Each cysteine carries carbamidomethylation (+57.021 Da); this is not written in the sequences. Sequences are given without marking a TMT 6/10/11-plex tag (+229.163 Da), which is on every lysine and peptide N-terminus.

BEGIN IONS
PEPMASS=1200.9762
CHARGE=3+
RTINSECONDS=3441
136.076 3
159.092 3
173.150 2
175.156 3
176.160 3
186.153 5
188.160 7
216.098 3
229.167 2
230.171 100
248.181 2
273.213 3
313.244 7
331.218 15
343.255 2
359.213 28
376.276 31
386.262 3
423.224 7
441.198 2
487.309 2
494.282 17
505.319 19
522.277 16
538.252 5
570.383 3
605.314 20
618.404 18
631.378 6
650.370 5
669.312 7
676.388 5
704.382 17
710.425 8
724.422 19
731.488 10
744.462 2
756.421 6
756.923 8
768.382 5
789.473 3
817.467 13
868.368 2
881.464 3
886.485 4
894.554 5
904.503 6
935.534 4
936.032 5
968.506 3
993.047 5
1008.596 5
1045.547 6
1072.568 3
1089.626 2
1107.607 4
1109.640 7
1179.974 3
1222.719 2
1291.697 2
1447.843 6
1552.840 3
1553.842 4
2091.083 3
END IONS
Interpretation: EYM[Oxidation]VISWKPPLDDGGSEITNYIIEK 99%
Mods: oxidation on M3; Elemental formula: C156[13C]12H261N32[15N]3O49S; Monoisotopic mass: 3599.9042 Da; Mass error: +0.7 ppm; Explained intensity: 78%; Backbone bonds with an ion: 17 of 24; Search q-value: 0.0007; Protein: Titin (Ttn, A2ASS6); Species: Mus musculus; Precursor neutral mass: 3599.907 Da
Fragment ions: {"y1 +K": 376.276, "y2 +E": 505.319, "y3 +I": 618.404, "y4 +I": 731.488, "y5 +Y": 894.554, "y6 +N": 1008.596, "y7 +T": 1109.640, "y8 +I": 1222.719, "y9²⁺ +E": 676.388, "y12 +GGS": 1552.840, "y17²⁺": 1045.547, "b1 +E": 359.213, "b2 +Y": 522.277, "b3 +M[Oxidation]": 669.312, "b4 +V": 768.382, "b5 +I": 881.464, "b6 +S": 968.506, "b8²⁺ +WK": 756.421, "y2-H2O": 487.309, "b3-CH4SO": 605.314, "b4-CH4SO": 704.382, "b5-CH4SO": 817.467, "b6-CH4SO": 904.503, "b8-CH4SO": 1447.843, "a1": 331.218, "a2": 494.282, "TN internal": 216.098, "PPLD internal": 423.224, "PLDD internal": 441.198, "PPLDD internal": 538.252, "SWK internal": 631.378, "ISWK internal": 744.462, "imm. Y": 136.076, "imm. W": 159.092, "intact tag": 230.171, "b8²⁺ 13C": 756.923, "y12 13C": 1553.842}

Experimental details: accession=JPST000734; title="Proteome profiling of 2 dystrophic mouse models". This one is from Mus musculus. Experimental condition: strain: C57BL/6 background; material: tibialis anterior muscle; health: mixed: healthy and Duchenne muscular dystrophy models; multiplexed genotypes: wild type, mdx, mdx52 (3 mice each); fraction: IEF fraction 29. Proteins were cut into peptides with trypsin. Fragmentation by HCD; spectra measured on Q Exactive.